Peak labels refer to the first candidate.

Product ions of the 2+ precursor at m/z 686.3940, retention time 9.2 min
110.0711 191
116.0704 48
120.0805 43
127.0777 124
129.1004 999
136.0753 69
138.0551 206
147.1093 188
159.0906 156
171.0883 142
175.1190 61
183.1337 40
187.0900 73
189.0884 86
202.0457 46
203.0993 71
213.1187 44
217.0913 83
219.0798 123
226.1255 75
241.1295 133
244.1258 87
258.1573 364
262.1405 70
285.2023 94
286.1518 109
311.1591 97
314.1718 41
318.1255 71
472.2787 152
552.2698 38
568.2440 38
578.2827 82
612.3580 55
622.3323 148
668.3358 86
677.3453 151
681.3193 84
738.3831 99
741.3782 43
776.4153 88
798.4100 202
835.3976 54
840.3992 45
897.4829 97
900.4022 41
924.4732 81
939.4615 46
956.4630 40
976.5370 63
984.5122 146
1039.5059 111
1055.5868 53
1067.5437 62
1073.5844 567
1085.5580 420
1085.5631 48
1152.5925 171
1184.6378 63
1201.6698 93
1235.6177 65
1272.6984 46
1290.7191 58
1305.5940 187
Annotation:
578.2827: y6
677.3453: y7 +V
776.4153: y8 +V
976.5370: y10 +TV
1073.5844: y11 +P
1201.6698: y12 +K
1055.5868: y11-H2O
1184.6378: y12-NH3
Match: GLKPTVVVSAEGSK
Match confidence: good, 90%
Mods: none
Molecular formula: C60H106N16O20
Intensity explained: 15%
Backbone bonds with an ion: 6 of 13
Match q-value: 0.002
Specificity: one end was not made by the enzyme

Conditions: Proteolysis was carried out with trypsin.